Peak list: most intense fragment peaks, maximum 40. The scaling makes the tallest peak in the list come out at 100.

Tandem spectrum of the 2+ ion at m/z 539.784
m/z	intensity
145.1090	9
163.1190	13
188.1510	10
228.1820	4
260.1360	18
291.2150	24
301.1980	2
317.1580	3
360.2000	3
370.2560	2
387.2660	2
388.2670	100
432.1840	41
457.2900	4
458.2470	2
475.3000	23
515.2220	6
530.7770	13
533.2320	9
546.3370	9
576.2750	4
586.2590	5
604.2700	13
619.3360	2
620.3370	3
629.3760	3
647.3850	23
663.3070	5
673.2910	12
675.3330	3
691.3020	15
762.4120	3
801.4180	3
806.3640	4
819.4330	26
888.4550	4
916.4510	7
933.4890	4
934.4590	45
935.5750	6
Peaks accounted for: 388.2670 is y_2, 432.1840 is b_3, 819.4330 is y_7, 291.2150 is y_1, 475.3000 is y_3, 647.3850 is y_5, 260.1360 is b_1, 691.3020 is b_6, 604.2700 is b_5, 530.7770 is p-H2O^2, 673.2910 is b_6-H2O, 145.1090 is intact tag, 533.2320 is b_4, 546.3370 is y_4, 515.2220 is b_4-H2O, 663.3070 is a_6, 586.2590 is b_5-H2O, 576.2750 is a_5, 457.2900 is y_3-H2O, 801.4180 is y_7-H2O, 317.1580 is b_2, 762.4120 is y_6, 629.3760 is y_5-H2O, 370.2560 is y_2-H2O
Match: (itraq4)-N(deam)GDTASPK(itraq4) - 99%
Molecular formula: C39[13C]6H75N11[15N]2O17
Bond coverage: 7 of 7
From protein: Protein disulfide-isomerase (P4hb, P09103)
Residues: 109-116
Observed mass: 1077.553 Da

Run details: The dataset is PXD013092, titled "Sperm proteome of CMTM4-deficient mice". Organism of origin: Mus musculus. The sample: material: sperm; itraq mix: Cmtm4 knockout and wild type. Digestion: trypsin. What were the spectra measured on? Q Exactive.